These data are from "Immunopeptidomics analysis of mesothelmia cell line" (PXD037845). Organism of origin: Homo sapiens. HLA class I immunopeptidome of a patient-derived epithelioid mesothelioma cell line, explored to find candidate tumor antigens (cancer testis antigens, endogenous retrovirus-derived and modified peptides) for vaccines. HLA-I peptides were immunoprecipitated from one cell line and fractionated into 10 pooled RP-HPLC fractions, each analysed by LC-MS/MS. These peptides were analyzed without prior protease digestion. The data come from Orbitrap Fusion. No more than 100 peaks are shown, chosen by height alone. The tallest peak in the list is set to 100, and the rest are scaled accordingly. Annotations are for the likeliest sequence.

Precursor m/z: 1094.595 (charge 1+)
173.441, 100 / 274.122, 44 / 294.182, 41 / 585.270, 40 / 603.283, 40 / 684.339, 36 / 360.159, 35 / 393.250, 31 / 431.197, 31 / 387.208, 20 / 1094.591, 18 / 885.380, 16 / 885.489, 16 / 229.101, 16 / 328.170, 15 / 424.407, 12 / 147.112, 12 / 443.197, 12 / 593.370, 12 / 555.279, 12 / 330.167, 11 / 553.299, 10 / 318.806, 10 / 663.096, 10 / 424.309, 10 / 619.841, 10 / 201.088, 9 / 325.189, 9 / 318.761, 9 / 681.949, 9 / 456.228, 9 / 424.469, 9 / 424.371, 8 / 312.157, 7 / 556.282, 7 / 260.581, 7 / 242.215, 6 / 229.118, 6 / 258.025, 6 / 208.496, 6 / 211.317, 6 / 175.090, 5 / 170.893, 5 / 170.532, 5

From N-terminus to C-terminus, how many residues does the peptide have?
Its length is 10 residues.

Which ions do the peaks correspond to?
147.112 y1; 274.122 b3; 294.182 y2; 312.157 internal LDT-H2O; 330.167 internal LDT; 360.159 internal MLD; 387.208 b4; 393.250 y3; 431.197 internal AMLD; 585.270 b6-H2O; 593.370 y5; 603.283 b6; 684.339 b7-H2O; 1094.591 parent

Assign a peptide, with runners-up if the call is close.
AAMLDTVVFK
Match confidence: 0.99

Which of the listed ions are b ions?
b3, b4 and b6.

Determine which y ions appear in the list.
y1, y2, y3 and y5.